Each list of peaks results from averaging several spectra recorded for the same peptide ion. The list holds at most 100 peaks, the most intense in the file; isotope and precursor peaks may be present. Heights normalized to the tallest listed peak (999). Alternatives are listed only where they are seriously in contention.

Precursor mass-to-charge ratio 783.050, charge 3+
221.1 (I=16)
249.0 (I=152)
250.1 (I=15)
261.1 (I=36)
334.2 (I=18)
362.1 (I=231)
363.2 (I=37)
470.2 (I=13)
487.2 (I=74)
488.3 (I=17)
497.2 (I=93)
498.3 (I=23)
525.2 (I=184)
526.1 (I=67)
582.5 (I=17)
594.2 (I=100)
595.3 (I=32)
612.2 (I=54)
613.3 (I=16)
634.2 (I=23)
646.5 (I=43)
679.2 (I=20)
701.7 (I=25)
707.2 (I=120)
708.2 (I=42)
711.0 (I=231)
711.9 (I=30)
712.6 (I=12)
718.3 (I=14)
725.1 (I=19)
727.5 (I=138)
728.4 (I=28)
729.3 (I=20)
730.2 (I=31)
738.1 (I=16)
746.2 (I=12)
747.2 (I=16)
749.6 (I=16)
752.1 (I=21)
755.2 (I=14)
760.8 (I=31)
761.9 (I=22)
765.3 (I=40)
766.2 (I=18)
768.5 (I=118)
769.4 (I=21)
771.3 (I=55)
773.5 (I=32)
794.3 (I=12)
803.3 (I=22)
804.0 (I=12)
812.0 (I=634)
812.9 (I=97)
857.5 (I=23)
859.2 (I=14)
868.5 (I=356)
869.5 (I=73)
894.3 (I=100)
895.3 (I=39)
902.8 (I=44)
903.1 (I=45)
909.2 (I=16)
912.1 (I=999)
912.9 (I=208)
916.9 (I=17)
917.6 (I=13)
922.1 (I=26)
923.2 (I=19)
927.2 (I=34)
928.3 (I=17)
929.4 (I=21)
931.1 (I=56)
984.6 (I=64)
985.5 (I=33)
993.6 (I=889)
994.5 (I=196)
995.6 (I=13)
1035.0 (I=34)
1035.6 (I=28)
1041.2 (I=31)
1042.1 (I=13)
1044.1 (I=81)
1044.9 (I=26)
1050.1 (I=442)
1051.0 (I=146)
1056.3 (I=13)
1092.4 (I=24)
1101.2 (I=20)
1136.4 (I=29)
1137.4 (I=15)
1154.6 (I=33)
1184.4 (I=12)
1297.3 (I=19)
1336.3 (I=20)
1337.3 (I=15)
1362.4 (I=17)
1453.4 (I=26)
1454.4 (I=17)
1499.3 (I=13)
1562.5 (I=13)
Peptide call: Q[-17.0265]HLYSISDEQLRPYFPENK, probability 0.99
Formula: C107H155N27O33; Calculated monoisotopic mass: 2346.1281 Da; From protein: Oligopeptidase A (prlC, P27298)
Fragment ions:
* 912.1 = y(15) 2+
* 993.6 = y(16) 2+
* 812.0 = y(13) 2+
* 1050.1 = y(17) 2+
* 868.5 = y(14) 2+
* 362.1 = b(3)
* 711.0 = y(11) 2+
* 525.2 = b(4)
* 249.0 = b(2)
* 727.5 = b(12) 2+
* 707.2 = b(6)-H2O
* 768.5 = y(12) 2+
* 594.2 = b(5)-H2O
* 894.3 = y(7)
* 497.2 = a(4)
* 1044.1 = b(17) 2+
* 487.2 = y(4)
* 526.1 = b(4) 13C
* 931.1 = b(15) 2+
* 612.2 = b(5)
* 646.5 = y(10) 2+
* 895.3 = y(7) 13C
* 261.1 = y(2)
* 927.2 = b(8)
* 1035.0 = b(17)-H2O 2+
* 595.3 = b(5)-H2O 13C
* 634.2 = y(5)
* 857.5 = b(14) 2+
* 488.3 = y(4) 13C
* 928.3 = b(8) 13C
* 613.3 = b(5) 13C
* 1184.4 = b(10)

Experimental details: The sample was sourced from Escherichia coli. How were the ions fragmented? By CID. MS2 resolution: low (0.5 m/z tolerance).